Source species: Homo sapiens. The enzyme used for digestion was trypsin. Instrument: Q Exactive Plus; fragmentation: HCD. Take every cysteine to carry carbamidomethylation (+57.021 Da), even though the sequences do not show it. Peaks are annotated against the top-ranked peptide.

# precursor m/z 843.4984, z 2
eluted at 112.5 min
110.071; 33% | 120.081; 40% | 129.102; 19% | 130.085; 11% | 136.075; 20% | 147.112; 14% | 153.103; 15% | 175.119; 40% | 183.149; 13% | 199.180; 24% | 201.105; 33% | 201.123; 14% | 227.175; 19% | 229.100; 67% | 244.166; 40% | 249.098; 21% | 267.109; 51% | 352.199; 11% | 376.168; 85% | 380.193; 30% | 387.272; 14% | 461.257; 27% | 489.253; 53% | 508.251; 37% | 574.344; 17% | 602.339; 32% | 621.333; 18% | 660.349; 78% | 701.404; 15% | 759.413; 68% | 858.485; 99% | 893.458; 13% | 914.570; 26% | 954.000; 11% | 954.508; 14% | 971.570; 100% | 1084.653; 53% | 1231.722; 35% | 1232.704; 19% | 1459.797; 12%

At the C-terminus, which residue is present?
Arginine (R)

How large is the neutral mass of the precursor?
Taking the proton mass 1.00728 off the m/z and then multiplying by 2 gives 1684.982 Da.

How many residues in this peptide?
Residue count: 15.

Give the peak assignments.
y1 175.119
y6 660.349
y7 759.413
y8 858.485
y9 971.570
y10 1084.653
y11 1231.722
b2 227.175
b5 602.339
y4-NH3 489.253
a2 199.180
a5 574.344
int. PM-CO 201.105
int. IS 201.123
int. PM 229.100
int. PMF 376.168
int. PMFIIV 701.404
immonium F 120.081

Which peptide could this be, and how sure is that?
  LLPMFIIVVPGMISR, probability 0.99

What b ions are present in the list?
b2 and b5.

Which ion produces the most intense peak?
That peak, m/z 971.570, is y9: the last 9 residues (IVVPGMISR), charge 1+.

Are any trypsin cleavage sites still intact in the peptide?
None were missed.